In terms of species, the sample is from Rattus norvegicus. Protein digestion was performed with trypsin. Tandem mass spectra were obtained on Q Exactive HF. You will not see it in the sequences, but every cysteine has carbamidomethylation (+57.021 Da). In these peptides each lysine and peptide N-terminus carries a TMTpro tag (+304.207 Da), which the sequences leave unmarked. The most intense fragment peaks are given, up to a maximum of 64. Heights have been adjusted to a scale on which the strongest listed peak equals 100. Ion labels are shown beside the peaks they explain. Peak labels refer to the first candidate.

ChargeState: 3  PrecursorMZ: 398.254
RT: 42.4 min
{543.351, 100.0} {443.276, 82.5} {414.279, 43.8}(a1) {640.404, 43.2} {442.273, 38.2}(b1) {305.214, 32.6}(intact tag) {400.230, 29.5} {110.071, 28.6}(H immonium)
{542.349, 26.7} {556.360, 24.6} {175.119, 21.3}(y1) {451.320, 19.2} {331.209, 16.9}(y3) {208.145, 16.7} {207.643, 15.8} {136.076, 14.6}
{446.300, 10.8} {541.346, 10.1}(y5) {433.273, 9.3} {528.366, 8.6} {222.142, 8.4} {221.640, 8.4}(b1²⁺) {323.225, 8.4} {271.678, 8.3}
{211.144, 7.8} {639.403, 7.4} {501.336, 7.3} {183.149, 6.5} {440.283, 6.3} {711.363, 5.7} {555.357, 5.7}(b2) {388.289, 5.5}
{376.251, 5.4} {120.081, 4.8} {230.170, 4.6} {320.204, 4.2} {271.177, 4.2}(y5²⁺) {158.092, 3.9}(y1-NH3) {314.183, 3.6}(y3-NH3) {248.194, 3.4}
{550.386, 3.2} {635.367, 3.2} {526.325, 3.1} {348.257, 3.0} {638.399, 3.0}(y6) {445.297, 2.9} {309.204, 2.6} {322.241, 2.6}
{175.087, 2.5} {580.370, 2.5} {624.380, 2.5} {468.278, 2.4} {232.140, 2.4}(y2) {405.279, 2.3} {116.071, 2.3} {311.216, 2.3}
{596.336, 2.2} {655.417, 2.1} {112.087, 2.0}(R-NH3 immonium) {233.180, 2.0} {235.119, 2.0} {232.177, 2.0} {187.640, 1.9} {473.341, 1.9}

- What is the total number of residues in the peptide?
  Residue count: 8.

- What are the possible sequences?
  HLPPLVGR [near certain]

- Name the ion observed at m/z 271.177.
  What appears at m/z 271.177 is y5²⁺, namely the last 5 residues (PLVGR), charge 2+.

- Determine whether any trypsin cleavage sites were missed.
  Missed sites: 0.

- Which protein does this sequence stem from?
  Sideroflexin-3 (Sfxn3, Q9JHY2), residues 170 to 177.

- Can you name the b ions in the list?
  b1 and b2.